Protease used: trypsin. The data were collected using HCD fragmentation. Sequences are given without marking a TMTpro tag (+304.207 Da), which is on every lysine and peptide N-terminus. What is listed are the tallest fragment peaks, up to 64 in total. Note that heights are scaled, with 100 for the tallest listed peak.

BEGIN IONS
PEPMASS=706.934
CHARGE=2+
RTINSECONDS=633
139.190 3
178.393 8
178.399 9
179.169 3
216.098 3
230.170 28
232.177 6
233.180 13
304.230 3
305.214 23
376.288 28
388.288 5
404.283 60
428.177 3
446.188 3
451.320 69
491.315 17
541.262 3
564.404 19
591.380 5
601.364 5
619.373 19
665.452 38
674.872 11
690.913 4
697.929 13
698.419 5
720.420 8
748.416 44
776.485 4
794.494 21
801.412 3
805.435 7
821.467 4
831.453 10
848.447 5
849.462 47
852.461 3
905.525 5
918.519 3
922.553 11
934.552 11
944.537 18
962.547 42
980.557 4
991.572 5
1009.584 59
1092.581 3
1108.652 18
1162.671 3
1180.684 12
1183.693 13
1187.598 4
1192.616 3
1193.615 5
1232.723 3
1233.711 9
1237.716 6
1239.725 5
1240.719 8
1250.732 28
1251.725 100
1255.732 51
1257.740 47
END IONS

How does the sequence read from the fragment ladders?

The precursor at m/z 706.934 with charge 2+ has a neutral mass of 1411.853 Da.

y-ion series, C-terminus onward, starting at 19.018 (water plus a proton):
y1 451.320: +432.302 = K(+304.21)
y2 564.404: +113.084 = L/I
y3 665.452: +101.048 = T
y4 794.494: +129.042 = E
y5 922.553: +128.059 = Q
y6 1009.584: +87.031 = S
MH+ - last y ion: 403.28 = V with the terminal +304.21

Here is the b series, read from the N-terminus and starting from a proton (1.007):
b1 404.283: +403.276 = V with the terminal +304.21
b2 491.315: +87.032 = S
b3 619.373: +128.058 = Q
b4 748.416: +129.043 = E
b5 849.462: +101.046 = T
b6 962.547: +113.085 = L/I
MH+ - H2O - last b ion: 432.30 = K(+304.21)

matched_peptide = VSQETIK; calculated_mass = 1411.853 Da. The steps do not tell L from I, so the letters chosen there are not shown by the ladders.

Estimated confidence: 99%
Matched peaks: 216.098 = internal-SQ, 305.214 = cleaved tag, 376.288 = a1, 404.283 = b1, 446.188 = internal-SQET, 451.320 = y1, 491.315 = b2, 564.404 = y2, 591.380 = a3, 601.364 = b3-H2O, 619.373 = b3, 665.452 = y3, 697.929 = parent-H2O++, 698.419 = parent-NH3++, 720.420 = a4, 748.416 = b4, 776.485 = y4-H2O, 794.494 = y4, 821.467 = a5, 831.453 = b5-H2O, 849.462 = b5, 905.525 = y5-NH3, 922.553 = y5, 934.552 = a6, 944.537 = b6-H2O, 962.547 = b6, 991.572 = y6-H2O, 1009.584 = y6